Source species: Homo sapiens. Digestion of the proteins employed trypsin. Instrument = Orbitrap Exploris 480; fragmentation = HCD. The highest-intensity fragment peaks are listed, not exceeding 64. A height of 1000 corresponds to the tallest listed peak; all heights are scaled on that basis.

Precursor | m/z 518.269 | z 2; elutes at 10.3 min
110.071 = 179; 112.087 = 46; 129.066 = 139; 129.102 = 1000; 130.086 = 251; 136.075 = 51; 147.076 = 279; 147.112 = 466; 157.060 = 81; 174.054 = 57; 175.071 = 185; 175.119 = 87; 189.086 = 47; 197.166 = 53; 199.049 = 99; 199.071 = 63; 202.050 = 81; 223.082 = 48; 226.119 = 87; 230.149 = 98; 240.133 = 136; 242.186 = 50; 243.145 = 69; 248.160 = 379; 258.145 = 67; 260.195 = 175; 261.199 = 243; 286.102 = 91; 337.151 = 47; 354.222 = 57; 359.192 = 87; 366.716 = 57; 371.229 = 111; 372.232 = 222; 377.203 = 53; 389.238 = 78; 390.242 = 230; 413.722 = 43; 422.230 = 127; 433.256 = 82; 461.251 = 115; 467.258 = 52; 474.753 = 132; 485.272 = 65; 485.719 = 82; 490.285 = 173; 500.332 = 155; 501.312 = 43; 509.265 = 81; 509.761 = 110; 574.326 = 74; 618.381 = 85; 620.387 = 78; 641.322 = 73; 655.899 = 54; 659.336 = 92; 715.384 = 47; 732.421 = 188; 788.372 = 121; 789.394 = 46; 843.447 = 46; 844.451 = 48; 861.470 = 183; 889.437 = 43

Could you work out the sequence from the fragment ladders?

The 2+ precursor at m/z 518.269 corresponds to a neutral mass of 1034.523 Da.

y ions, from the C-terminus, starting at water plus a proton (19.018):
y1 147.112: +128.094 = K
y2 248.160: +101.048 = T
y3 377.203: +129.043 = E
y4 490.285: +113.082 = L/I
y5 618.381: +128.096 = K
y6 732.421: +114.040 = N
y7 861.470: +129.049 = E
Subtract the last y ion from the whole peptide (MH+): 174.06 = possibly A + C, or S + S

We read the b series from the N-terminus, starting from a proton (1.007):
b2 175.071: +174.064 = possibly A + C, or S + S
b? 659.336: +484.265 = a gap (residues unknown)
b? 788.372: +129.036 = E
The gap from the last b ion to the whole peptide (MH+, less water) is 229.15, which corresponds to possibly K + T

So far the sequence reads [174.064]ENKLETK, with masses in place of the unread parts. Read L as L or I.

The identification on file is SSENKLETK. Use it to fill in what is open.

Gap 174.064 -> SS (174.064)
Its calculated mass is 1034.524 Da, and the precursor gives 1034.523.

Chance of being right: 0.99
Peaks accounted for: 129.10 -> y1-H2O | 147.11 -> y1 | 248.16 -> y2 | 147.08 -> a2 | 130.09 -> y1-NH3 | 732.42 -> y6 | 175.07 -> b2 | 861.47 -> y7 | 490.29 -> y4 | 474.75 -> y8²⁺ | 422.23 -> y7-H2O²⁺ | 788.37 -> b7 | 371.23 -> KLE internal | 509.76 -> parent-NH3²⁺ | 230.15 -> y2-H2O | 659.34 -> b6 | 286.10 -> b3-H2O | 359.19 -> y3-H2O | 618.38 -> y5 | 157.06 -> b2-H2O | 509.27 -> parent-H2O²⁺ | 641.32 -> b6-H2O | 243.15 -> NK internal | 485.27 -> ENKL internal | 366.72 -> y6²⁺ | 377.20 -> y3 | 242.19 -> KL internal | 844.45 -> y7-H2O iso1 | 843.45 -> y7-H2O